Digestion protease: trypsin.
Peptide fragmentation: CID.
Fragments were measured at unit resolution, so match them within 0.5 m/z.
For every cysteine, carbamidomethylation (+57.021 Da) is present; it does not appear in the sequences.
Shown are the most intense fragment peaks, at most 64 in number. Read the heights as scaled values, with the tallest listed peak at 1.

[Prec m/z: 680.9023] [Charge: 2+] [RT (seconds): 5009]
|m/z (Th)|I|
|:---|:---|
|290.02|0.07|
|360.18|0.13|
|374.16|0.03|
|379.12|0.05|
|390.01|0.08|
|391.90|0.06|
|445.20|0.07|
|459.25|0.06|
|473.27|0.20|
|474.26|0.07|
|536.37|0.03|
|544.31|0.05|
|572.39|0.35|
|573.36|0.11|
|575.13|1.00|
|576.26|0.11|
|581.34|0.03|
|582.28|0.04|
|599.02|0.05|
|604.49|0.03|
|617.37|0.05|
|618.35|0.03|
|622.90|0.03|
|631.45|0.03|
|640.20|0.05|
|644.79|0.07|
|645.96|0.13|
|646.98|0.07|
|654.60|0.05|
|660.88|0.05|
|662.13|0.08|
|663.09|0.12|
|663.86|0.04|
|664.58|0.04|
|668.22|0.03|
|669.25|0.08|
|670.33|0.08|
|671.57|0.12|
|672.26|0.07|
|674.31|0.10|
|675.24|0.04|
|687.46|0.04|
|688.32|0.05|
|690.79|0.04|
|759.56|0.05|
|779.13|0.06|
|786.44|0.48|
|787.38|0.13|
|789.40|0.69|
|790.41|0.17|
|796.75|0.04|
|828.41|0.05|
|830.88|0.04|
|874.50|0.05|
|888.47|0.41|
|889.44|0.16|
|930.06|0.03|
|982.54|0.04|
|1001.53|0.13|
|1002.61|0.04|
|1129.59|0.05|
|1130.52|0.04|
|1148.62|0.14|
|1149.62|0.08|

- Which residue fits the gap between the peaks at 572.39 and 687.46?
  A residue mass of 115.03, that of aspartate (D), matches the observed gap of 115.07.

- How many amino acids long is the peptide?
  The peptide has 12 residues.

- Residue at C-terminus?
  That is arginine (R).

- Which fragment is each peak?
  379.12 = y3 +FGR; 674.31 = y6 +VPV; 789.40 = y7 +D; 888.47 = y8 +V; 1001.53 = y9 +L; 1148.62 = y10 +F; 631.45 = y11++ +I; 360.18 = b3 +VIF; 473.27 = b4 +L; 572.39 = b5 +V; 687.46 = b6 +D; 786.44 = b7 +V; 982.54 = b9 +PV; 1129.59 = b10 +F; 544.31 = a5; 575.13 = y10++ or y5; 474.26 = b4 M+1; 573.36 = b5 M+1; 675.24 = y6 M+1; 787.38 = b7 M+1; 790.41 = y7 M+1; 889.44 = y8 M+1; 1002.61 = y9 M+1; 1149.62 = y10 M+1

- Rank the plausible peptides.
  VIFLVDVPVFGR - 99%

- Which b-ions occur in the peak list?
  b3, b4, b5, b6, b7, b9 and b10.